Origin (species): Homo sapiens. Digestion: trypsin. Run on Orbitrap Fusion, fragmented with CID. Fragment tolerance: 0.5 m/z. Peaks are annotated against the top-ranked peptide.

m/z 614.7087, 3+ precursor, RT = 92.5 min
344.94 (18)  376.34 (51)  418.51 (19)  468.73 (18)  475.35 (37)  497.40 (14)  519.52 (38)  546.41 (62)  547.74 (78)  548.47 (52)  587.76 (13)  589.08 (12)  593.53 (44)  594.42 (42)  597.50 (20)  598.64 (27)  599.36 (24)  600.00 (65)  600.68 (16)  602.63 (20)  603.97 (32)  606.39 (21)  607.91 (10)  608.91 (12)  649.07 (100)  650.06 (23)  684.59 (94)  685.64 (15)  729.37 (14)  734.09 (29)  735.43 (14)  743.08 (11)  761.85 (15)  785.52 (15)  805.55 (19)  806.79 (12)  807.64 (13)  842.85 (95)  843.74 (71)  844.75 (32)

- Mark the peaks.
  y(1) +K(tmt) 376.34
y(2) +V 475.35
y(3) +A 546.41
y(6) +GMA 805.55
b(2) 2+ +(tmt)-K(tmt)T 344.94
b(3) 2+ +F 418.51
b(5) 2+ +TT 519.52
b(6) 2+ +G 547.74
b(8) 2+ +MA 649.07
b(9) 2+ +A 684.59
b(10) 2+ +V 734.09
y(4)-H2O 599.36
a(3) 807.64
precursor-H2O 3+ 608.91

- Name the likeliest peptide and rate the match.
  (tmt)-K(tmt)TFTTGMAAVK(tmt)
Confidence: 0.99

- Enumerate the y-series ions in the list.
  y1, y2, y3 and y6.

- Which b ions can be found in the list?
  b2, b3, b5, b6, b8, b9 and b10.

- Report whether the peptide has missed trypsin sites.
  Missed cleavages: 1; C-terminal to K1.